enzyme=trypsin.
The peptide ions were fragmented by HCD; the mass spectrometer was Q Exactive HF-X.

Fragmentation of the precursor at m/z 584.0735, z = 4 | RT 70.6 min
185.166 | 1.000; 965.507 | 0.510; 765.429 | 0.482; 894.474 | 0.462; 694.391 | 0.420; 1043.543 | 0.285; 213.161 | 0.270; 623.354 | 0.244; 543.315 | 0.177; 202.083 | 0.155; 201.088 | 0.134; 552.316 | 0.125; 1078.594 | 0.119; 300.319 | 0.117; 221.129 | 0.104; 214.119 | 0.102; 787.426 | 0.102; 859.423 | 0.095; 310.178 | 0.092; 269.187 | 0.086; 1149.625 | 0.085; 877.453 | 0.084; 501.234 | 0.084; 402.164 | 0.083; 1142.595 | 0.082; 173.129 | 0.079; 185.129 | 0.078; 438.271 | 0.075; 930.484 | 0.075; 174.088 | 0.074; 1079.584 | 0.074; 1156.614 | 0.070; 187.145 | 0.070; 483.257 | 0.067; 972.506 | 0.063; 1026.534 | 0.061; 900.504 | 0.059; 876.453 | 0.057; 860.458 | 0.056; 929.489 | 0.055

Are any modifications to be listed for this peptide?
No modification to report.

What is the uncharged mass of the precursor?
With 1.00728 as the proton mass, (m/z − 1.00728) × 4 = 2332.265 Da.

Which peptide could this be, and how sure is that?
* IVNSAEVKETLALAEAAANKYK	99%

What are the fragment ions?
ion	m/z
int. NS-CO	174.088
int. LA	185.129
a2	185.166
int. AE	201.088
int. NS	202.083
b2	213.161
int. VN	214.119
y2	310.178
int. NSAE	402.164
y3	438.271
y9^2	483.257
y4	552.316
y5	623.354
y6	694.391
y7	765.429
y8-H2O	876.453
y8-NH3	877.453
y8	894.474
y9	965.507
y10	1078.594
y11	1149.625